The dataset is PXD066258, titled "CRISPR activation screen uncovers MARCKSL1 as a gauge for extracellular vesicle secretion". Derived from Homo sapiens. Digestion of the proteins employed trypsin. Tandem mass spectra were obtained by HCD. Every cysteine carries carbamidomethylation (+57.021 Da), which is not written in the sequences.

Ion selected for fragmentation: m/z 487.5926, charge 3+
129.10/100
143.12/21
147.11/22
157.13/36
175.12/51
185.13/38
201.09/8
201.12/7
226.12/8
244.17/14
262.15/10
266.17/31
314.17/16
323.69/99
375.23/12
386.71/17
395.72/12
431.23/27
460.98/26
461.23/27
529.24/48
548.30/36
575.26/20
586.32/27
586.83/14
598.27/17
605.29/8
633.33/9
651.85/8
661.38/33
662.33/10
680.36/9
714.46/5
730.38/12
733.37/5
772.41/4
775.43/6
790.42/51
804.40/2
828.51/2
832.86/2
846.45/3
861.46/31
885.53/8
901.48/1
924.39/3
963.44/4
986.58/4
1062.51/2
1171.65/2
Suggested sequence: TGMGGATGNKGAVAIR (good, 90%)
Mods: none; Chemical formula: C59H105N21O20S; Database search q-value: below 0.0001; Protein match: Synaptojanin-1 (SYNJ1, O43426); Location: 660-675; Protein's organism: Homo sapiens
Peak annotations:
* 175.12 = y1
* 586.32 = y13++
* 651.85 = y14++
* 680.36 = y15++
* 714.46 = y7
* 828.51 = y8
* 885.53 = y9
* 986.58 = y10
* 1171.65 = y13